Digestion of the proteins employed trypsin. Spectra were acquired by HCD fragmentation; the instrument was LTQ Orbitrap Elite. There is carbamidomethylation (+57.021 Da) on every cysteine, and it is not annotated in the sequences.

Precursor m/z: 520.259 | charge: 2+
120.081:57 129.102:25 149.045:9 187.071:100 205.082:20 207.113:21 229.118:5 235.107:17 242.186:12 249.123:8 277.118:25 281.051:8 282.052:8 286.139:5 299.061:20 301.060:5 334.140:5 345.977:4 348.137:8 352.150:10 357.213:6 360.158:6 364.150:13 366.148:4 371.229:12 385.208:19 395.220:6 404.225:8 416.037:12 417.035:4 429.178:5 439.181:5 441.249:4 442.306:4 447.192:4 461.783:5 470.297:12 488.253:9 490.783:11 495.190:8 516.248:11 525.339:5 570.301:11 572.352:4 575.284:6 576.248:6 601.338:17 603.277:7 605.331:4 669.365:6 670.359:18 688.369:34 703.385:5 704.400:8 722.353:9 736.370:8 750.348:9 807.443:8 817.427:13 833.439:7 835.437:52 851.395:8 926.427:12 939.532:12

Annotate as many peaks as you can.
- 120.081: imm. F
- 187.071: y2-H2O
- 205.082: y2
- 207.113: internal SF-CO
- 229.118: internal EV
- 235.107: internal SF
- 242.186: b2
- 249.123: internal FE-CO
- 277.118: internal FE
- 334.140: y3-H2O
- 348.137: internal MSF-H2O
- 352.150: y3
- 357.213: internal KEV
- 360.158: internal EVM
- 364.150: internal SFE
- 366.148: internal MSF
- 371.229: b3
- 439.181: y4
- 447.192: internal EVMS
- 470.297: b4
- 488.253: internal KEVM
- 495.190: internal MSFE
- 601.338: b5
- 670.359: b6-H2O
- 688.369: b6
- 807.443: a7
- 817.427: b7-H2O
- 835.437: b7
- 926.427: y8

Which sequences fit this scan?
IKEVMSFEG - very high

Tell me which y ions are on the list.
y2, y3, y4 and y8.

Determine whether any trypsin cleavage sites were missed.
The missed-cleavage count is 1, with no cut after K2.

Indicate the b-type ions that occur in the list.
b2, b3, b4, b5, b6 and b7.

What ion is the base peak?
The m/z 187.071 peak is y2-H2O, meaning the last 2 residues (EG), charge 1+ after loss of water.